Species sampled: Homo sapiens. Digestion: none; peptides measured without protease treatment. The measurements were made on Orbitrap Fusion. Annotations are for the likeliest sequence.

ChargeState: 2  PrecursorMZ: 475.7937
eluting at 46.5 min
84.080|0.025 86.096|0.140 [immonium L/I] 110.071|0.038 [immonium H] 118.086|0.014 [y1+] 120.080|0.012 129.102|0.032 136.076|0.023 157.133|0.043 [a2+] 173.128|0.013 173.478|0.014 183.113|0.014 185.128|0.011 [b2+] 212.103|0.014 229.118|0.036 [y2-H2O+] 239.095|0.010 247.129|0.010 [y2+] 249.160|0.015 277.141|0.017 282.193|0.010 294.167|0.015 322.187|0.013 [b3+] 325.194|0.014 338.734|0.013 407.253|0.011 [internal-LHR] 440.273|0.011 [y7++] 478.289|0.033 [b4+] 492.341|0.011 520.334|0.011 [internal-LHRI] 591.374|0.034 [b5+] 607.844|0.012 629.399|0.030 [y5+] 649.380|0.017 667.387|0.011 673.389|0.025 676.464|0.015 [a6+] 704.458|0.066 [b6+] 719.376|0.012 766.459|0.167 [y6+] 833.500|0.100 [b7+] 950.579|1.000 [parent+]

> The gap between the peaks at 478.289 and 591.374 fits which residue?
Here the gap is 113.085, a match for leucine or isoleucine (L/I) with its residue mass of 113.084.

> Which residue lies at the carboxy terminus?
Residue: valine (V).

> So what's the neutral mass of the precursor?
M = (m/z − 1.00728) × 2 = 949.573 Da.

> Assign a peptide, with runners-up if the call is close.
ALHRIIEV
Estimated probability: 85%
Next best: AIHRIIEV (prob. 15%)
The I/L forms fit the peaks equally well.

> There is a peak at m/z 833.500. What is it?
The annotation at m/z 833.500 is b7+, which stands for the first 7 residues (ALHRIIE), charge 1+.